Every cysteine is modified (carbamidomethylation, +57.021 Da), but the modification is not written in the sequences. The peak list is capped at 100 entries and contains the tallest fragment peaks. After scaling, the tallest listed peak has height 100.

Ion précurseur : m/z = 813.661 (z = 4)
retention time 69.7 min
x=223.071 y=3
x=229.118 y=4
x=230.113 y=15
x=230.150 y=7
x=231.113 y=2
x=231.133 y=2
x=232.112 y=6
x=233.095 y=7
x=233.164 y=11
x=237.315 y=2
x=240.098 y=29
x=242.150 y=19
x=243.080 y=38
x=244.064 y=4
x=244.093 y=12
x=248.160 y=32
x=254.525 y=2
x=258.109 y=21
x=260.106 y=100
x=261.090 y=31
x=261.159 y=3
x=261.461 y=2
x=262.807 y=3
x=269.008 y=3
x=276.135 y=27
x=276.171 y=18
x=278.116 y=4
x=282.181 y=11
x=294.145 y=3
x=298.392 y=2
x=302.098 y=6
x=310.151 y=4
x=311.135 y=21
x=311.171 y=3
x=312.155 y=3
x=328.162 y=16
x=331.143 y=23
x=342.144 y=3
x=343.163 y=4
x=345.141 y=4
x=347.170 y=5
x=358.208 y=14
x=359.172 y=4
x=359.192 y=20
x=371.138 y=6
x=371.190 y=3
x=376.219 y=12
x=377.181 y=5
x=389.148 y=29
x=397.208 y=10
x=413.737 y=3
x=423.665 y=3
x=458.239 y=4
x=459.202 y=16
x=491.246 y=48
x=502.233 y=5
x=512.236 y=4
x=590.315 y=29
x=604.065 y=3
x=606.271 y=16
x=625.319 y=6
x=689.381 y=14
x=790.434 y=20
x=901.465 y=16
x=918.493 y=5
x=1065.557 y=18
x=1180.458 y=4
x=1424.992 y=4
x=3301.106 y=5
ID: MQAQFKPLADDLQAQMEQLFQTVVDQTK
Certainty: 90%
Formula: C142H227N37O46S2
Theoretical neutral mass: 3250.6002 Da
Bond coverage: 12 of 27
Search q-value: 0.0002
Observed mass: 3250.615 Da
Stretches of unproven order: M1-Q2, K6-L19, T27-K28
Marked peaks:
- b2, 260.106
- y4, 491.246
- b2-NH3, 243.080
- y2, 248.160
- int(ME), 261.090
- int(EQ-H2O), 240.098
- int(QME), 389.148
- y5, 590.315
- int(QF), 276.135
- b3, 331.143
- int(EQ), 258.109
- y7, 790.434
- y3-NH3, 359.192
- int(LQ), 242.150
- y9, 1065.557
- int(FK), 276.171
- y8-NH3, 901.465
- int(QAQ), 328.162
- b4, 459.202
- b5, 606.271
- int(QT), 230.113
- y3-H2O, 358.208
- y6, 689.381
- y3, 376.219
- int(DQ), 244.093
- int(PLA), 282.181
- int(LF-CO), 233.164
- int(PLAD), 397.208
- int(ME-CO), 233.095
- y2-H2O, 230.150
- int(ADD), 302.098
- a2, 232.112
- int(PLADDL), 625.319
- int(QME-H2O), 371.138
- int(FQT), 377.181
- int(AQF), 347.170
- y8, 918.493
- int(MEQL), 502.233
- int(DQT), 345.141
- int(PLADD), 512.236
- int(DL), 229.118
- int(VDQ), 343.163
- b6-NH3++, 359.172
- int(EQL), 371.190
- int(LF), 261.159
- y2-NH3, 231.133

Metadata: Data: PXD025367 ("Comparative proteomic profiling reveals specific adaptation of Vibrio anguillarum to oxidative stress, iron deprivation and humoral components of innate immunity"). The digesting enzyme was trypsin. The peptide ions were fragmented by HCD; the mass spectrometer was Q Exactive.